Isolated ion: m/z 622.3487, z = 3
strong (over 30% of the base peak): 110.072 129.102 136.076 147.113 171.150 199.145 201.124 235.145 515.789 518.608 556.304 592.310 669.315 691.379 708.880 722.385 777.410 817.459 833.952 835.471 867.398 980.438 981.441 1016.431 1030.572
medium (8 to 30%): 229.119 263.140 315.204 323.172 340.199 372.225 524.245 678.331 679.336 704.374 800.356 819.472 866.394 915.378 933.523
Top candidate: VVIHGESLPNKVGYGPAK
Posterior probability: 0.99
Formula: C85H137N23O24
Theoretical neutral mass: 1864.0207 Da
Mass error: +1.9 ppm
Bonds covered: 12 of 17
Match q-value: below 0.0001
Species: Methanococcus maripaludis
Stretches of unproven order: G5-S7, G13-Y14, P16-A17
Fragment annotation: 147.113 -> y1+ | 315.204 -> y3+ | 372.225 -> y4+ | 592.310 -> y6+ | 691.379 -> y7+ | 819.472 -> y8+ | 933.523 -> y9+ | 1030.572 -> y10+ | 515.789 -> y10++ | 708.880 -> y14++ | 777.410 -> y15++ | 518.608 -> y15+++ | 833.952 -> y16++ | 556.304 -> y16+++ | 199.145 -> b2+ | 722.385 -> b7+ | 835.471 -> b8+ | 129.102 -> y1-H2O+ | 201.124 -> y2-NH3+ | 704.374 -> b7-H2O+ | 817.459 -> b8-H2O+ | 171.150 -> a2+ | 340.199 -> internal PNK | 110.072 -> H immonium | 136.076 -> Y immonium
Likely also present: DITDMPMHER, charge 2, m/z 622.78; its peaks: 229.119 -> b2+ | 669.315 -> y5+ | 800.356 -> y6+ | 915.378 -> y7+ | 1016.431 -> y8+

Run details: Organisms in this study: Nitratidesulfovibrio vulgaris str. Hildenborough and Methanococcus maripaludis S2. The sample: treatment: monoculture; material: whole cells; medium: CCMA medium, anaerobic, 37 °C; time: stationary phase. For digestion, trypsin was used. For these measurements the instrument was Orbitrap Exploris 480 and fragmentation was done by HCD.